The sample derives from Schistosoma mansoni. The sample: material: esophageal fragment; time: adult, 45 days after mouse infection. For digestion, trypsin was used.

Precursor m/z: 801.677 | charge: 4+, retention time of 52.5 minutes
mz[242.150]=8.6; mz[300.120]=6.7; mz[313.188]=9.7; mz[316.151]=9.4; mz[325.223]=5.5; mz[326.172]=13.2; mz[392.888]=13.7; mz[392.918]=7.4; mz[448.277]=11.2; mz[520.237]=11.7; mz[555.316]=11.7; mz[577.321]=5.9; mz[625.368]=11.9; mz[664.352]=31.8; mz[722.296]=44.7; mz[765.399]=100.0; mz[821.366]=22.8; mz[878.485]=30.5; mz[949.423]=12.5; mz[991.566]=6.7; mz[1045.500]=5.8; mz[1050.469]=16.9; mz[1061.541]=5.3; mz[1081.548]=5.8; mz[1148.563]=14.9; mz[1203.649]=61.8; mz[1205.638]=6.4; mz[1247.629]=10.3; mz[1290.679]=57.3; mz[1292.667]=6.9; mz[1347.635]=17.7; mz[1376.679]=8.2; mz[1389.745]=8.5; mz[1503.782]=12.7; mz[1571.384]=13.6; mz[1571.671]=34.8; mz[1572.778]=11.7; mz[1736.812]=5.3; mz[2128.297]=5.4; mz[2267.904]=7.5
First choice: SDIQNSPHVAVVEPVKNVSPDLLTSESTIK, secure
Theoretical neutral mass: 3202.6721 Da | Explained intensity: 60% | Bond coverage: 14 of 29 | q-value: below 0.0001 | Source protein: Dymeclin (A0A3Q0KI24) | Taxon: Schistosoma mansoni | Precursor neutral mass: 3202.679 Da
What each peak is:
242.150 → int(IQ)
300.120 → int(SPD)
316.151 → b3
325.223 → int(PVK)
326.172 → int(VEP)
448.277 → y4
577.321 → y5
625.368 → int(PVKNVS)
664.352 → y6
765.399 → y7
878.485 → y8
991.566 → y9
1148.563 → b11
1203.649 → y11
1247.629 → b12
1290.679 → y12
1376.679 → b13
1389.745 → y13
1503.782 → y14
Likely interfering peptide: LAQIEISQSSPSLTQVSDESER (3+, m/z 802.07): b3 313.188, y4 520.237, b5 555.316, y6 722.296, y7 821.366, y8 949.423, y9 1050.469, y12 1347.635